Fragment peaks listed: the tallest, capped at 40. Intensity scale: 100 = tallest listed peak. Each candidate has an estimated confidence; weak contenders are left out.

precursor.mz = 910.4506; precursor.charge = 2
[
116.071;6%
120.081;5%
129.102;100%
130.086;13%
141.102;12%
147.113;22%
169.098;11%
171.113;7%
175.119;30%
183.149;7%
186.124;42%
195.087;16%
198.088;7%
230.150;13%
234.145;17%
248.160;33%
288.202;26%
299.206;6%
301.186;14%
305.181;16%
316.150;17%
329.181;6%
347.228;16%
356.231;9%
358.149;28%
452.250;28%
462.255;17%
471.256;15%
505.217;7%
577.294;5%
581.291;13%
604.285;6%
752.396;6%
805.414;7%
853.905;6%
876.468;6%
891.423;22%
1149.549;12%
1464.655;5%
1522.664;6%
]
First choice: IGKGDAEDSAATE[Methyl]VDVTK, probability 0.80; something else, probability 0.20
Labelled peaks: {"y1-H2O": 129.10, "y1-NH3": 130.09, "y1": 147.11, "b2": 171.11, "y2-H2O": 230.15, "y2": 248.16, "b3": 299.21, "int ATE[Methyl]": 316.15, "y3": 347.23, "b4": 356.23, "y4": 462.26, "b5": 471.26, "y17(2+)": 853.91, "y8": 876.47, "y11": 1149.55, "y14": 1464.66}

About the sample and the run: The sample originates from Neurospora crassa. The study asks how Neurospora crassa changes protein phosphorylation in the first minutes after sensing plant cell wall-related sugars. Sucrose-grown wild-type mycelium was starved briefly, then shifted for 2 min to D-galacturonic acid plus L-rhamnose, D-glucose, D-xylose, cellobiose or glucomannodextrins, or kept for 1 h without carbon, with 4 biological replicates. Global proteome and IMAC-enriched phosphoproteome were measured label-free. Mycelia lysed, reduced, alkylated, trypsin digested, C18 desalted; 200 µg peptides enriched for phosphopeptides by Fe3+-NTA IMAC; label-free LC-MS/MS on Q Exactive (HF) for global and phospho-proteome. Conditions of this sample: strain: FGSC 2489; genotype: wild type; medium: Vogel's salts, pre-grown on 2% sucrose; treatment: glucomannodextrins; dose: 2 mM; time: 2 minute. Protein cleavage by trypsin.